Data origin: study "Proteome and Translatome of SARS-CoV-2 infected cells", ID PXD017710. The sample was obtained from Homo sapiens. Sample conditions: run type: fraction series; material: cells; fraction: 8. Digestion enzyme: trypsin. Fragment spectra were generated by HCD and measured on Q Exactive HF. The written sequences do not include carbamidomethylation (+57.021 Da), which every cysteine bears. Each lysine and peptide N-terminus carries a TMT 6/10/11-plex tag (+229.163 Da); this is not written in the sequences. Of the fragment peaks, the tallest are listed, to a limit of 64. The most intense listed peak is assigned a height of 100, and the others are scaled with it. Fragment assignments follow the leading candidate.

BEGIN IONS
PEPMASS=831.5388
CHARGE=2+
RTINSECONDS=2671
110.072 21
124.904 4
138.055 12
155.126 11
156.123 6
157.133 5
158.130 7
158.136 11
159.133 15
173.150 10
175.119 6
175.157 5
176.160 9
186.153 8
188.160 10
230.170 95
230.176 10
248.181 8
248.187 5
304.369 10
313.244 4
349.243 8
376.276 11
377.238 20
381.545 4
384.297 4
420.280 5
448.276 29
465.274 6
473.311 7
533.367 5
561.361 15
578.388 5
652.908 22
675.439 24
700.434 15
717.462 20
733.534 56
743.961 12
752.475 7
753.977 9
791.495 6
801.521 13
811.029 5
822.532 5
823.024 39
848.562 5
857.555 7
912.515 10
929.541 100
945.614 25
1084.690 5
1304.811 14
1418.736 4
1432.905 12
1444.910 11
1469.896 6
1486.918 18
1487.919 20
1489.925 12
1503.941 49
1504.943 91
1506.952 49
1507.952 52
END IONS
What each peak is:
mz,ion
376.28,y1+
733.53,y2+
848.56,y3+
945.61,y4+
473.31,y4++
377.24,b1+
448.28,b2+
561.36,b3+
717.46,b4+
929.54,b6+
465.27,b6++
1084.69,y5-NH3+
700.43,b4-NH3+
912.52,b6-NH3+
349.24,a1+
420.28,a2+
533.37,a3+
822.53,prec-H2O++
823.02,prec-NH3++
230.17,tag ion
Likeliest peptide: FAIRPDKK - firm
Theoretical neutral mass: 1661.0597 Da
Mass error: +2.0 ppm
Explained intensity: 43%
Cleavages seen: 7 of 7
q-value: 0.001
Residues whose order the peaks leave open: none